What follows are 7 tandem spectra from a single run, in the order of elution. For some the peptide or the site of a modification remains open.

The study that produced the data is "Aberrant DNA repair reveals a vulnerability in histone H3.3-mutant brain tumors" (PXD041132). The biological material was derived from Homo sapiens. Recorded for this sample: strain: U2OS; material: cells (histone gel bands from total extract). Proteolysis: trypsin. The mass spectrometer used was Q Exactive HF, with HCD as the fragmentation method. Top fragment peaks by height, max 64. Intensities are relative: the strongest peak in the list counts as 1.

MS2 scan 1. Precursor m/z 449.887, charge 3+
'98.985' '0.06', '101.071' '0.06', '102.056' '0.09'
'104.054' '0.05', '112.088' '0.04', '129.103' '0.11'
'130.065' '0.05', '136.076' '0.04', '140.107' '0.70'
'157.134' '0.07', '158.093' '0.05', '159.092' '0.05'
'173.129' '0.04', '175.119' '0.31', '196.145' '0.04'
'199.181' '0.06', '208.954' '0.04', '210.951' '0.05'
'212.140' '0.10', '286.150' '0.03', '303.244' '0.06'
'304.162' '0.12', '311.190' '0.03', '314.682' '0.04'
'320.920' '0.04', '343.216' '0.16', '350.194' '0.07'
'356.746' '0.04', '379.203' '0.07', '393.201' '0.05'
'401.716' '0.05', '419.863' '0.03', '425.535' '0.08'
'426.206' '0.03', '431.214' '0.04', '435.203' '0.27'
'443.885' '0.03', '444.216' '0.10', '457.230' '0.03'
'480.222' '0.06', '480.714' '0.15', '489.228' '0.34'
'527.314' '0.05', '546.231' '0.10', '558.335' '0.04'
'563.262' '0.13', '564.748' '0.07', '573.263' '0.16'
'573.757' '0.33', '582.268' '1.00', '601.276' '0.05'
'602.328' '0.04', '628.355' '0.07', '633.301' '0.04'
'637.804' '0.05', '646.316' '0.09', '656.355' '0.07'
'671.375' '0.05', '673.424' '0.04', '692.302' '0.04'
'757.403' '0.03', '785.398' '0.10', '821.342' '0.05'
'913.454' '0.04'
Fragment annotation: 101.071 (imm Q), 102.056 (imm E), 104.054 (imm M), 112.088 (imm R-NH3), 157.134 (a1+), 158.093 (y1-NH3+), 159.092 (imm W), 175.119 (y1+), 286.150 (y2-H2O+), 304.162 (y2+), 343.216 (a2+), 393.201 (b5++), 435.203 (y3+), 443.885 (parent-H2O+++), 444.216 (parent-NH3+++), 457.230 (b6++), 480.222 (y7-H2O++), 480.714 (y7-NH3++), 489.228 (y7++), 527.314 (b3+), 546.231 (y4-NH3+), 563.262 (y4+), 573.263 (y8-H2O++), 573.757 (y8-NH3++), 582.268 (y8++), 601.276 (internal WREE), 628.355 (a4+), 656.355 (b4+), 692.302 (y5+), 757.403 (a5+), 785.398 (b5+), 821.342 (y6+), 913.454 (b6+)
Proposed peptide: K[Propionyl]WREEQMER (prob. 0.70) / [Propionyl]-KWREEQMER (prob. 0.20)
Localization is not certain.
Protein: Clathrin light chain A (CLTA, P09496); Protein's organism: Homo sapiens; Neutral mass: 1346.639 Da

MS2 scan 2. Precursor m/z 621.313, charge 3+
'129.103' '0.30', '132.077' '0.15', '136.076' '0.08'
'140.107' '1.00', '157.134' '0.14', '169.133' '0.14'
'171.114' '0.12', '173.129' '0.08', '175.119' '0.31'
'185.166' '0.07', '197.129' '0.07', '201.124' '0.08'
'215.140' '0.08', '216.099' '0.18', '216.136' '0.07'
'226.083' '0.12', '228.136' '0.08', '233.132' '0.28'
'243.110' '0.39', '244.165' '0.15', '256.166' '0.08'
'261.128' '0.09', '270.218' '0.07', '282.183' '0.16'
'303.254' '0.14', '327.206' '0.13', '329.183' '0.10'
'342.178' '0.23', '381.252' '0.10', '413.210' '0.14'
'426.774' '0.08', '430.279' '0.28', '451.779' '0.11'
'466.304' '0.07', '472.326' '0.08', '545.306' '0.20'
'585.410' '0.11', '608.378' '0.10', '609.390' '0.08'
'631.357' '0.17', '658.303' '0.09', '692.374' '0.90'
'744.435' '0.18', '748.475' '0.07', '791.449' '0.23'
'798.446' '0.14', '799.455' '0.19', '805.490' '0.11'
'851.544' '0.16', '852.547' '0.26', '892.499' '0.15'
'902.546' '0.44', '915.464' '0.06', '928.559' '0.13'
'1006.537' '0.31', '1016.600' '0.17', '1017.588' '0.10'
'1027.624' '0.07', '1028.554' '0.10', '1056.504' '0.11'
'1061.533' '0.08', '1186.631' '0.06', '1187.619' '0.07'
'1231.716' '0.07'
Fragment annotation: 175.119 (y1+), 226.083 (b2-NH3+), 243.110 (b2+), 342.178 (b3+), 413.210 (b4+), 430.279 (y3+), 545.306 (y4+), 658.303 (b6+), 692.374 (y5+), 791.449 (y6+), 892.499 (y7+), 1006.537 (y8+), 1186.631 (y10-H2O+), 1187.619 (y10-NH3+)
Proposed peptide: NQVAMNPTNTVFDAK[Propionyl]R (prob. 0.90)
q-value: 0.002; Protein: Heat shock cognate 71 kDa protein (HSPA8, P11142); Protein's organism: Homo sapiens; Neutral mass: 1860.917 Da; Order not fixed by the main ion series: N1-Q2, M5-N6, P7-T8, A14-K15

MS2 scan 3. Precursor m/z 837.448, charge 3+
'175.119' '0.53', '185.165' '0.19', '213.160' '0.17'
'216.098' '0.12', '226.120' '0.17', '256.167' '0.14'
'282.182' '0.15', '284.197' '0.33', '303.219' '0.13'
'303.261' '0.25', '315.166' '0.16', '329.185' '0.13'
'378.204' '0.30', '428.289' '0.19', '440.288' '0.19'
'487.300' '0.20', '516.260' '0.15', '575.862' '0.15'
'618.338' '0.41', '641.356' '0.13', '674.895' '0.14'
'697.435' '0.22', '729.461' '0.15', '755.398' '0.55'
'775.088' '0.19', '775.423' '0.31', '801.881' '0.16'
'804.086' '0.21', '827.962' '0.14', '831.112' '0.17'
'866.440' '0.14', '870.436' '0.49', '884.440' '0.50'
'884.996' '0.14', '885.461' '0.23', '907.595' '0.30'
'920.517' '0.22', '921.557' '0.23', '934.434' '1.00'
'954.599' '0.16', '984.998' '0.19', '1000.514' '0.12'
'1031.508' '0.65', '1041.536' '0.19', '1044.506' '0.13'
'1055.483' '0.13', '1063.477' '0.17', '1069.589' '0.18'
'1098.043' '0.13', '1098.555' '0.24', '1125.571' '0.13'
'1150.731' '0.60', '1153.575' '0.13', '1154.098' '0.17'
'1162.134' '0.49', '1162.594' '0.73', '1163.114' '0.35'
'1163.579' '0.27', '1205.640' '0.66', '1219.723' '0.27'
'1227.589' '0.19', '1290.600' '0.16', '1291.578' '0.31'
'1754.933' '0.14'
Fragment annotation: 175.119 (y1+), 216.098 (internal SGA), 226.120 (b3-H2O+), 315.166 (b4+), 329.185 (internal SGAL), 378.204 (y5++), 487.300 (y3+), 516.260 (y7++), 618.338 (y4+), 697.435 (b7+), 755.398 (y5+), 801.881 (y12++), 804.086 (y20+++), 831.112 (parent-H2O+++), 866.440 (y6-H2O+), 884.440 (y6+), 984.998 (y15++), 1031.508 (y7+), 1041.536 (y16++), 1205.640 (y20++), 1219.723 (b12+), 1290.600 (y9+), 1754.933 (b16+)
Proposed peptide: VSGALIRPLPSQQMFEHMQK[Propionyl]R isolated at M+1 (prob. 0.90)
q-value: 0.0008; Protein: Protein disulfide-isomerase TMX3 (TMX3, Q96JJ7); Protein's organism: Homo sapiens; Neutral mass: 2509.322 Da (M+1 peak); Order not fixed by the main ion series: S2-A4, P8-L9, P10-Q12, Q13-M14, Q19-K20

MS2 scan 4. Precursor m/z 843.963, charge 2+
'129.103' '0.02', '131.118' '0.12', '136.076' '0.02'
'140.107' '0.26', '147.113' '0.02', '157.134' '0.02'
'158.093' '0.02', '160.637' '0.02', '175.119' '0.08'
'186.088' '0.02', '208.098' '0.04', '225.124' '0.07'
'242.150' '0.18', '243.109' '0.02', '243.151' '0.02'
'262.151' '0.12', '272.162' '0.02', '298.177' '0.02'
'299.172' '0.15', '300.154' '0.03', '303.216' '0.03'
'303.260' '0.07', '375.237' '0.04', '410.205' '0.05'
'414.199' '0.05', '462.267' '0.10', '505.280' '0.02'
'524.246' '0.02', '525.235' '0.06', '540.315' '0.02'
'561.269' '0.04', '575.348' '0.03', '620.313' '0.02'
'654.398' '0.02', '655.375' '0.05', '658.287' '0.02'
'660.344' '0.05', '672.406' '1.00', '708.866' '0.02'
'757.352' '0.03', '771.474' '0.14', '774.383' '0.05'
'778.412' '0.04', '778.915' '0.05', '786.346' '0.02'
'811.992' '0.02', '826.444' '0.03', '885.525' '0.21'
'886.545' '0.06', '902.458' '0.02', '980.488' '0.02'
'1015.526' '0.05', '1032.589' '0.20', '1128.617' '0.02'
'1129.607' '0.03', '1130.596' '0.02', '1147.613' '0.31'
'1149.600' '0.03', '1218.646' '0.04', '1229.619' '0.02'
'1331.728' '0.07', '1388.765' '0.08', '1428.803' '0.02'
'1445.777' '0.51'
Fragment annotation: 158.093 (y1-NH3+), 175.119 (y1+), 186.088 (internal QG), 225.124 (b2-NH3+), 242.150 (b2+), 243.109 (internal QGG), 262.151 (y2+), 272.162 (internal K[Propionyl]D-CO), 298.177 (internal PLS), 299.172 (b3+), 300.154 (internal K[Propionyl]D), 375.237 (y3+), 414.199 (internal GGK[Propionyl]D), 462.267 (y4+), 540.315 (b5+), 561.269 (internal K[Propionyl]DFN), 575.348 (y5+), 654.398 (y6-H2O+), 655.375 (y6-NH3+), 672.406 (y6+), 771.474 (y7+), 778.412 (y14-H2O++), 778.915 (y14-NH3++), 885.525 (y8+), 1015.526 (b9+), 1032.589 (y9+), 1129.607 (y10-H2O+), 1130.596 (y10-NH3+), 1147.613 (y10+), 1331.728 (y11+), 1388.765 (y12+), 1445.777 (y13+)
Proposed peptide: LQGGK[Propionyl]DFNVPLSISR (prob. 0.90)
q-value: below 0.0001; Protein: PDZ and LIM domain protein 7 (PDLIM7, Q9NR12); Protein's organism: Homo sapiens; Neutral mass: 1685.911 Da; Order not fixed by the main ion series: L1-Q2

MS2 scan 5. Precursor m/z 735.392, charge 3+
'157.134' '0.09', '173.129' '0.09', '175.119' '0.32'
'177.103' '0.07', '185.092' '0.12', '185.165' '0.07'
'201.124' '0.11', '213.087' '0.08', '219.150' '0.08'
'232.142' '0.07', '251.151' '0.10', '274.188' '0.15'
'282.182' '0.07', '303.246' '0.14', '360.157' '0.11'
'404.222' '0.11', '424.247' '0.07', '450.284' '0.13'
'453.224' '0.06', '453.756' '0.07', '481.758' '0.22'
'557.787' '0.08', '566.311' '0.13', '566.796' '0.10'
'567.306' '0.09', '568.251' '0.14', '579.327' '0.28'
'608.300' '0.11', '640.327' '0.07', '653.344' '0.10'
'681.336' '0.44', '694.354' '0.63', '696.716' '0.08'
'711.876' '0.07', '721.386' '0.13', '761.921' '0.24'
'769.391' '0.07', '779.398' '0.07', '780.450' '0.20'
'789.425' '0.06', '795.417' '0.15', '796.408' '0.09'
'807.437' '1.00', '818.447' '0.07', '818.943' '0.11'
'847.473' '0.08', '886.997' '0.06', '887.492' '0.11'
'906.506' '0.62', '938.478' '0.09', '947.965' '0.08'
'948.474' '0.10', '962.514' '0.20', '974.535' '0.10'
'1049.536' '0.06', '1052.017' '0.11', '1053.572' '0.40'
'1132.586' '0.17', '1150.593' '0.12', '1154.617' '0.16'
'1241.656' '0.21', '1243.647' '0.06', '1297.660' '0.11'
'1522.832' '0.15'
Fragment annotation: 175.119 (y1+), 185.092 (a2+), 213.087 (b2+), 251.151 (internal HL), 282.182 (internal PK[Propionyl]), 360.157 (b3+), 404.222 (y6++), 450.284 (y3+), 453.224 (internal PFAH), 453.756 (y7++), 481.758 (b8++), 566.311 (internal PFAHL), 566.796 (b10-H2O++), 568.251 (b5+), 579.327 (y4+), 640.327 (b11-H2O++), 653.344 (a6+), 681.336 (b6+), 694.354 (y5+), 696.716 (y17+++), 761.921 (y12++), 789.425 (y6-H2O+), 807.437 (y6+), 886.997 (y14++), 887.492 (y14++ iso1), 906.506 (y7+), 962.514 (b8+), 1049.536 (b9+), 1053.572 (y8+), 1132.586 (b10-H2O+), 1150.593 (b10+), 1154.617 (y9+), 1241.656 (y10+), 1297.660 (b11+), 1522.832 (y12+)
Proposed peptide: DPFAHLPK[Propionyl]STFVLDEFKR isolated at M+1 (prob. 0.90)
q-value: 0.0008; Protein: Elongation factor 1-gamma (EEF1G, P26641); Protein's organism: Homo sapiens; Neutral mass: 2203.154 Da (M+1 peak); Order not fixed by the main ion series: P7-K8, F16-K17

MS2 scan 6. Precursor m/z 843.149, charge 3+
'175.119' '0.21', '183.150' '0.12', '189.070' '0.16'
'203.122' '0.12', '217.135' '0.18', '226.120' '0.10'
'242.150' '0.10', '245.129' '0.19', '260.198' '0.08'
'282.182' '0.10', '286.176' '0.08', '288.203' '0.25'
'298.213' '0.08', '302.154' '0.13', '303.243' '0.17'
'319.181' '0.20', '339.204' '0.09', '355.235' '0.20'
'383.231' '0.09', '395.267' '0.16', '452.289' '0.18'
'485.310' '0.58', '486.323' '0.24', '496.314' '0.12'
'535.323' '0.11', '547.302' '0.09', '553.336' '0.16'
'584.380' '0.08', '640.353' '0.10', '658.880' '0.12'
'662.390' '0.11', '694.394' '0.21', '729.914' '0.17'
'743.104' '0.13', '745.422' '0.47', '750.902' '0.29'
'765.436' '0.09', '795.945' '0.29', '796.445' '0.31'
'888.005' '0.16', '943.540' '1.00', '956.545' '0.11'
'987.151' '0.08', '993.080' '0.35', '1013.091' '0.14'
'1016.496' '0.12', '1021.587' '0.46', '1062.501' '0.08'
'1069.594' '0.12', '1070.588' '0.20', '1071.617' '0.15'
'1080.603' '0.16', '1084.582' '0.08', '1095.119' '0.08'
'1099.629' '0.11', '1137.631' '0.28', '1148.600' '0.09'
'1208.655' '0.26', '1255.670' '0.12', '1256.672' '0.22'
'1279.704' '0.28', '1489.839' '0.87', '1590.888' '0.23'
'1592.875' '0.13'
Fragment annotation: 175.119 (y1+), 189.070 (b2+), 242.150 (internal K[Propionyl]G), 282.182 (internal PIA), 286.176 (internal K[Propionyl]T), 288.203 (y2+), 298.213 (internal LK[Propionyl]), 302.154 (b3+), 339.204 (internal K[Propionyl]GP), 355.235 (internal GLK[Propionyl]), 383.231 (internal K[Propionyl]TP), 395.267 (internal PLK[Propionyl]), 452.289 (internal LK[Propionyl]GP), 496.314 (internal PLK[Propionyl]T), 547.302 (internal PIAAGH), 640.353 (b6+), 745.422 (y14++), 795.945 (y15++), 796.445 (y15++ iso1), 888.005 (y16++), 943.540 (y8+), 993.080 (y18++), 1021.587 (y19++), 1080.603 (y9+), 1137.631 (y10+), 1208.655 (y11+), 1279.704 (y12+), 1489.839 (y14+), 1590.888 (y15+)
Proposed peptide: MGLK[Propionyl]GPLK[Propionyl]TPIAAGHPSMNLLLR (prob. 0.90)
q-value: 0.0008; Protein: Isocitrate dehydrogenase [NAD] subunit alpha, mitochondrial (IDH3A, P50213); Protein's organism: Homo sapiens; Neutral mass: 2526.425 Da; Order not fixed by the main ion series: M1-G2, P10-I11, P16-L21

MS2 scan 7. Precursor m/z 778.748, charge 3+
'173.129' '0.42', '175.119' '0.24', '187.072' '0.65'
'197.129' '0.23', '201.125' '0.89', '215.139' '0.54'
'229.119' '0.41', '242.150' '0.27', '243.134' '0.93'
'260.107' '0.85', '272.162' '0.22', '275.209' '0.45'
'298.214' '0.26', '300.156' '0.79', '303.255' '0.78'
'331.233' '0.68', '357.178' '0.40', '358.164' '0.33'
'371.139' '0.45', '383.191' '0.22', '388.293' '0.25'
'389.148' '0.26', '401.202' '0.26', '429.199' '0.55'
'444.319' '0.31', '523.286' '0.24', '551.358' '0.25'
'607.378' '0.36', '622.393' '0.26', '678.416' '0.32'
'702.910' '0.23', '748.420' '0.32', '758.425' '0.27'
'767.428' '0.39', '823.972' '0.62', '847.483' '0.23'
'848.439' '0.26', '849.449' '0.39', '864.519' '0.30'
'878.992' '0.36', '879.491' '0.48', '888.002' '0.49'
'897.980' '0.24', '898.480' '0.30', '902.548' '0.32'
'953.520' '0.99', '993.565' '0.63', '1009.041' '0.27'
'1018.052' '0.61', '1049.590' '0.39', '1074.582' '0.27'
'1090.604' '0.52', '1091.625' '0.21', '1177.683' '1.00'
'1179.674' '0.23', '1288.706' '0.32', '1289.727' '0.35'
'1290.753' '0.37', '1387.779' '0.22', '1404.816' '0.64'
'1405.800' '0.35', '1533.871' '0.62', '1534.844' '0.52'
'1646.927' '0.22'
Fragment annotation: 187.072 (b2+), 201.125 (internal DL-CO), 215.139 (internal LE-CO), 229.119 (internal DL), 242.150 (internal QI), 243.134 (internal LE), 260.107 (internal MQ), 272.162 (a3+), 275.209 (y2+), 298.214 (internal LK[Propionyl]), 300.156 (b3+), 357.178 (internal IEN), 358.164 (internal DLE), 371.139 (internal EMQ-H2O), 388.293 (y3+), 389.148 (internal EMQ), 401.202 (a4+), 429.199 (b4+), 551.358 (y4+), 622.393 (y5+), 702.910 (y11++), 758.425 (y12-H2O++), 767.428 (y12++), 823.972 (y13++), 847.483 (y7-NH3+), 864.519 (y7+), 878.992 (y14-H2O++), 879.491 (y14-NH3++), 888.002 (y14++), 953.520 (y15++), 993.565 (y8+), 1009.041 (y16-H2O++), 1018.052 (y16++), 1074.582 (y17++), 1177.683 (y9+), 1290.753 (y10+), 1387.779 (y11-NH3+), 1404.816 (y11+), 1533.871 (y12+), 1646.927 (y13+)
Proposed peptide: ADLEMQIENLK[Propionyl]EELAYLKK (prob. 0.80) / ADLEMQIENLKEELAYLK[Propionyl]K (prob. 0.05)
Localization is not certain.
Protein: Keratin, type I cytoskeletal 17 (KRT17, Q04695); Protein's organism: Homo sapiens; Neutral mass: 2333.222 Da